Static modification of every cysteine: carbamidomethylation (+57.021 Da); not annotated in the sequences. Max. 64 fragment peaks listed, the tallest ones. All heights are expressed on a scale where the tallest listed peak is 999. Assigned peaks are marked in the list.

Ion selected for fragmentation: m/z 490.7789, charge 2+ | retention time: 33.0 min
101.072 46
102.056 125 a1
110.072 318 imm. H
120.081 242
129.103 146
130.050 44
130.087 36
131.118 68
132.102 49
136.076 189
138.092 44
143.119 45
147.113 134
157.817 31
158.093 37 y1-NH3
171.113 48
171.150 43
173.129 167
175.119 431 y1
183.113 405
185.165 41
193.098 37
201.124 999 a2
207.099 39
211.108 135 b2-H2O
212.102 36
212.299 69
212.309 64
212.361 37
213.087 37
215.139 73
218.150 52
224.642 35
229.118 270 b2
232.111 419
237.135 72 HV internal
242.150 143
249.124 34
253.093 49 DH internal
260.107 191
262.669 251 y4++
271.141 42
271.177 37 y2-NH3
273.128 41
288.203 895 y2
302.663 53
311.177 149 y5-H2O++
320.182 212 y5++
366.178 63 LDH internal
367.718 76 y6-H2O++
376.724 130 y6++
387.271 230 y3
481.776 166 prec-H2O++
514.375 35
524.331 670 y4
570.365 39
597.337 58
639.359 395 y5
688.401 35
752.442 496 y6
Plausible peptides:
1. EVLDHVLR	0.99
PTMs: none
Mass error: -1.9 ppm
Matched intensity: 65%
Bonds covered: 6 of 7
Source protein: Cytoplasmic dynein 1 heavy chain 1 (DYNC1H1, Q14204)
Neutral mass: 979.543 Da

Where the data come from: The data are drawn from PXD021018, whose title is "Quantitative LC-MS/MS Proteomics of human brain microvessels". Organism of origin: Homo sapiens. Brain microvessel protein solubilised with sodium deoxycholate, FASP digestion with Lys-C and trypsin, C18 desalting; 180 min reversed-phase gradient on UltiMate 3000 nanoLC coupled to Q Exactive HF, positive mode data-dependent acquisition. Conditions of this sample: material: brain microvessels; extract: tryptic peptides (FASP). Enzymatic digestion was performed using trypsin. How were the spectra acquired? On Q Exactive HF, using HCD.